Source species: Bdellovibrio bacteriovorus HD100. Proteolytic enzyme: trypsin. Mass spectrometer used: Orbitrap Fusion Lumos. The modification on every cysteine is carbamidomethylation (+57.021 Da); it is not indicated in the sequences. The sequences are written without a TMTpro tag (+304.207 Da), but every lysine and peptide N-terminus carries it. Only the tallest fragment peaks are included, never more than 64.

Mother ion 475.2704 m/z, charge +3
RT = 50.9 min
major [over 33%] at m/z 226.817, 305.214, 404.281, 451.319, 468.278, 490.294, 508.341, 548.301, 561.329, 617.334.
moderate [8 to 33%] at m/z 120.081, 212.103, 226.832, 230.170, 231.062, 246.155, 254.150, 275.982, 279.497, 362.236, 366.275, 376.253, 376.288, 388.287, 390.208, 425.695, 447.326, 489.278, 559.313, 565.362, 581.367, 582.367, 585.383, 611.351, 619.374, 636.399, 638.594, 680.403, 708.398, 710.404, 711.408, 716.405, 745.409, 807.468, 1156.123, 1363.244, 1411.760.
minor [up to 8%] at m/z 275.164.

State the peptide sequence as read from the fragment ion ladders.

From precursor m/z 475.2704 and charge 3+, the neutral mass comes to 1422.789 Da.

y series read C-terminus first; origin at water plus a proton (19.018):
y? 390.208: +371.190 = a gap that this step does not resolve
y? 489.278: +99.070 = V
y? 617.334: +128.056 = Q
y? 716.405: +99.071 = V
How far from the last y ion to MH+? 707.39 = a gap that this step does not resolve

The b-ion series, read from the N-terminus, with a start of 1.007 (one proton):
b1 362.236: +361.229 = G with the terminal +304.21
b2 490.294: +128.058 = Q
b3 561.329: +71.035 = A
b4 708.398: +147.069 = F
b5 807.468: +99.070 = V

Sequence with mass gaps: GQAFVQV[371.190 Da].

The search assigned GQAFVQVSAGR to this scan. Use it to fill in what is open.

SAGR weighs 371.192, for the gap of 371.190.
Calculated mass 1422.790 Da; observed 1422.789 Da.

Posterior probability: 99%
Annotation: 120.081 (immonium F), 305.214 (whole tag), 362.236 (b1), 390.208 (y4), 489.278 (y5), 490.294 (b2), 561.329 (b3), 617.334 (y6), 680.403 (a4), 708.398 (b4), 716.405 (y7), 807.468 (b5)